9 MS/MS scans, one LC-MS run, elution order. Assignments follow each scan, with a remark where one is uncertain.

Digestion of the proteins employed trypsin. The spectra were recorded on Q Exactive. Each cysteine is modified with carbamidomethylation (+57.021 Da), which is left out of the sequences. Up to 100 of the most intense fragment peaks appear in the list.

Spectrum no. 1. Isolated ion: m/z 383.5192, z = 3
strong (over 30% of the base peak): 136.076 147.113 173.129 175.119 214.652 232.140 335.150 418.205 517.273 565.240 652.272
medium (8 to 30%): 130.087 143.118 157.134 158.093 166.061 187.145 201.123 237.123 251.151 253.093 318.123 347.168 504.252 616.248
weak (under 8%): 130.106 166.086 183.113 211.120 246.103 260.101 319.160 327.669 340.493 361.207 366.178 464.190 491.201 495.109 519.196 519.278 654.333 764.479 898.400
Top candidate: LHDEHVAN(+0.98)GR
ID confidence: confident, 99%
Alternatives: none in contention
Matched peaks: [(158.093, "y1-NH3"), (175.119, "y1"), (232.140, "y2"), (251.151, "b2"), (319.160, "y6-NH3^2+"), (327.669, "y6^2+"), (347.168, "y3"), (366.178, "b3"), (418.205, "y4"), (517.273, "y5"), (519.196, "int(HDEH)"), (654.333, "y6"), (898.400, "y8")]

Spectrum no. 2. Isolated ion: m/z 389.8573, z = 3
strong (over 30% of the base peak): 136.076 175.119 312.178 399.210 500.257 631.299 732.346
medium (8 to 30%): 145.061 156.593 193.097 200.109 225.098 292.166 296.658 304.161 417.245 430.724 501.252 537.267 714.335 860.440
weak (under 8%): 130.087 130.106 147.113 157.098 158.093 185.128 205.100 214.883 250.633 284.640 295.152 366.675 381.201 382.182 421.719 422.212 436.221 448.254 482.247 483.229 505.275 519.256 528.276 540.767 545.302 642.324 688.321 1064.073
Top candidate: no confident match

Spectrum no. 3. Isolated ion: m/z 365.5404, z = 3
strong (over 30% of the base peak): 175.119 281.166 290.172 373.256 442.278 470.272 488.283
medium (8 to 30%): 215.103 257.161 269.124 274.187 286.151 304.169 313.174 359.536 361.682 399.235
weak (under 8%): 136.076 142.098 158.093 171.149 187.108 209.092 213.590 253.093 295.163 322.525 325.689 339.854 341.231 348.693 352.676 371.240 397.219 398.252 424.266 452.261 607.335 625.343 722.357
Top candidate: none found

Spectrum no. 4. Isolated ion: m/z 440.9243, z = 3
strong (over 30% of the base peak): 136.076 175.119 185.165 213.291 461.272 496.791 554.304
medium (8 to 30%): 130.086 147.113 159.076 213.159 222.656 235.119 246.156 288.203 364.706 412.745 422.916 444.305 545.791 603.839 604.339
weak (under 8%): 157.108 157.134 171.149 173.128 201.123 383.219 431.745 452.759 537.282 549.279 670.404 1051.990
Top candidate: VLDAPHKDLRR with an M+1 precursor
ID confidence: confident, 98%
Alternatives: none in contention
Matched peaks: [(157.108, "y1-H2O"), (175.119, "y1"), (185.165, "a2"), (213.159, "b2"), (222.656, "y3^2+"), (235.119, "int(PH)"), (412.745, "y6^2+"), (444.305, "y3"), (452.759, "y7-NH3^2+"), (461.272, "y7^2+"), (496.791, "y8^2+"), (545.791, "y9-NH3^2+"), (554.304, "y9^2+"), (670.404, "y5-NH3")]

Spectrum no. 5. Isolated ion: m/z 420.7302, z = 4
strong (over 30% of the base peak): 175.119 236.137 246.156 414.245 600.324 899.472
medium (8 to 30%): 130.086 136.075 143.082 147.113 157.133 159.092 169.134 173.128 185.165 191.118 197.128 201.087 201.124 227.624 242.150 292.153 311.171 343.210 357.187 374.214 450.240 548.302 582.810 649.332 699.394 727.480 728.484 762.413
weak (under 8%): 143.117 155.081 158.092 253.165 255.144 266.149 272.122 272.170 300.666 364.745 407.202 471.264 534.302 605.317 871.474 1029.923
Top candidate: SRYVE(+14.02)LHPVNPQAR
ID confidence: leaning, 80%
Alternatives: SR(+14.02)YVELHPVNPQAR (doubtful, 10%)
The peaks do not settle the modification site.
Matched peaks (first sequence): [(136.075, "immonium Y"), (158.092, "y1-NH3"), (169.134, "int(PV-CO)"), (175.119, "y1"), (197.128, "int(PV)"), (227.624, "y4-NH3^2+"), (236.137, "y4^2+"), (246.156, "y2"), (311.171, "int(PVN)"), (357.187, "y3-NH3"), (374.214, "y3"), (407.202, "b3"), (450.240, "b7^2+"), (471.264, "y4"), (548.302, "b9^2+"), (605.317, "b10^2+"), (649.332, "b5"), (762.413, "b6"), (871.474, "a7"), (899.472, "b7")]

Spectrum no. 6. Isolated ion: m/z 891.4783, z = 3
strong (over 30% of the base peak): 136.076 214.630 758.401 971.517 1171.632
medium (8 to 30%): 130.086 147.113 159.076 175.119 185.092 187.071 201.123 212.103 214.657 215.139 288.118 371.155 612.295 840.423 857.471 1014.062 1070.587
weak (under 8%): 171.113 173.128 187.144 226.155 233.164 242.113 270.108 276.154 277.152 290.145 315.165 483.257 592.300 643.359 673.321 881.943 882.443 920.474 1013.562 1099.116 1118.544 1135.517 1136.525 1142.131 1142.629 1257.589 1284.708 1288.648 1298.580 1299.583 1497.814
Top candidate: DASTSGLSAKLEGGILTVNVPKQEEK with an M+1 precursor
ID confidence: fairly confident, 85%
Alternatives: none in contention
Matched peaks: [(130.086, "y1-NH3"), (147.113, "y1"), (159.076, "a2"), (171.113, "int(GL)"), (173.128, "int(LS-CO)"), (187.071, "b2"), (187.144, "int(LT-CO)"), (201.123, "int(LS)"), (215.139, "int(LT)"), (226.155, "int(PK)"), (276.154, "y2"), (315.165, "int(TVN)"), (483.257, "int(PKQE)"), (612.295, "int(PKQEE)"), (758.401, "y6"), (857.471, "y7"), (971.517, "y8"), (1070.587, "y9"), (1171.632, "y10"), (1257.589, "b14-NH3"), (1284.708, "y11")]

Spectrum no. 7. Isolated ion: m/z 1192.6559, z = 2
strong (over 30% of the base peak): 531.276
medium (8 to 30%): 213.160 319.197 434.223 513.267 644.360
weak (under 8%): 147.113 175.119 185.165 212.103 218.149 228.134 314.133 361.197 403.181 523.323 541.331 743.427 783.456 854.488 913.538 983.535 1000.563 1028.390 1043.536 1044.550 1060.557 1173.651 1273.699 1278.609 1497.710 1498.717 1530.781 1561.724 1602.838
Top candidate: IVVQTVE(+14.02)AEQTTASGLVIPDTAK
ID confidence: fairly confident, 85%
Alternatives: none in contention
Matched peaks: [(147.113, "y1"), (185.165, "a2"), (213.160, "b2"), (218.149, "y2"), (228.134, "int(VQ)"), (314.133, "int(PDT)"), (319.197, "y3"), (434.223, "y4"), (513.267, "y5-H2O"), (523.323, "b5-H2O"), (531.276, "y5"), (541.331, "b5"), (644.360, "y6"), (743.427, "y7"), (783.456, "b7"), (854.488, "b8"), (913.538, "y9"), (983.535, "b9"), (1000.563, "y10"), (1273.699, "y13"), (1530.781, "y15")]

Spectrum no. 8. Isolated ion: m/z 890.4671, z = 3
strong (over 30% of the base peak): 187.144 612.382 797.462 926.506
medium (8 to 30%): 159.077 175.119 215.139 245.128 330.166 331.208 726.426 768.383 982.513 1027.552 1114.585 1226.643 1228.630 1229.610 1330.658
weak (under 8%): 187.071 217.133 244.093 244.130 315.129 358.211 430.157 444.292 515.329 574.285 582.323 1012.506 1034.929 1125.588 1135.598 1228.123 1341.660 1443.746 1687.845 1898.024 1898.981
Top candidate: unassigned

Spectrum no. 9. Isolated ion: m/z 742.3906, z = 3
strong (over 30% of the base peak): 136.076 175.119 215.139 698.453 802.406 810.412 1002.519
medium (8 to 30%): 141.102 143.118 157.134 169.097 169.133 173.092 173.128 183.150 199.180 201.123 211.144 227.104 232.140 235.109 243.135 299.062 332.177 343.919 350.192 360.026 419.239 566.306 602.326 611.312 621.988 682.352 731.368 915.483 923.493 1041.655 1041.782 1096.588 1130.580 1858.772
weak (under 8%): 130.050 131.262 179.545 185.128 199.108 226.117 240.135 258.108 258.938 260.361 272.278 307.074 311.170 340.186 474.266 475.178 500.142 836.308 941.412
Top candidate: RPELDAQLVAQ(+0.98)SIAEQLEGR with an M+1 precursor
ID confidence: fairly confident, 90%
Alternatives: none in contention
Matched peaks: [(157.134, "int(IA-CO)"), (173.128, "int(SI-CO)"), (175.119, "y1"), (185.128, "int(IA)"), (199.108, "int(PE-CO)"), (201.123, "int(SI)"), (215.139, "int(EL-CO)"), (227.104, "int(PE)"), (232.140, "y2"), (240.135, "b4-NH3^2+"), (243.135, "int(EL)"), (258.108, "int(EQ)"), (340.186, "int(PEL)"), (474.266, "y4"), (602.326, "y5"), (611.312, "b5"), (682.352, "b6"), (731.368, "y6"), (802.406, "y7"), (810.412, "b7"), (915.483, "y8"), (923.493, "b8"), (1002.519, "y9")]